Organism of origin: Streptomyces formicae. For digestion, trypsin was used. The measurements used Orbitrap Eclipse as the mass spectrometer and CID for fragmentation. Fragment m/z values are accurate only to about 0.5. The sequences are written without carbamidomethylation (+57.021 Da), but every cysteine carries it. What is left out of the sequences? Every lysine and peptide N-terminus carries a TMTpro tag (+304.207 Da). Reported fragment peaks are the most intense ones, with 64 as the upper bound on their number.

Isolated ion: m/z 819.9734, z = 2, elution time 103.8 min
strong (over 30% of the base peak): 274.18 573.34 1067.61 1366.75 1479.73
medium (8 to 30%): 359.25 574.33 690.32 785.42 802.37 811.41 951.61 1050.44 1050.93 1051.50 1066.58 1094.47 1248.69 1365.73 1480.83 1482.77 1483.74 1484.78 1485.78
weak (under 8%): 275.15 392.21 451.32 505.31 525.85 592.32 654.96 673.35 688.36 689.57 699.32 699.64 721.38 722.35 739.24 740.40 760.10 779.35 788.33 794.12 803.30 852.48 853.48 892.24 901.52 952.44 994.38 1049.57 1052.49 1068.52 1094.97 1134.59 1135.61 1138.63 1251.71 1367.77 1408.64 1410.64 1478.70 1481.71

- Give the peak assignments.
  274.18 y2
392.21 b1
505.31 b2
573.34 y5
592.32 b3
688.36 y6
721.38 b4-H2O
852.48 b5
951.61 b6
952.44 b6 isotope
1049.57 b7-NH3
1066.58 b7
1134.59 y10
1365.73 b10

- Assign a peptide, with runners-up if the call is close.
    SLSFLVDALDVR, 0.99

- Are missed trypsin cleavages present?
  No, none.

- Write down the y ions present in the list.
  y2, y5, y6 and y10.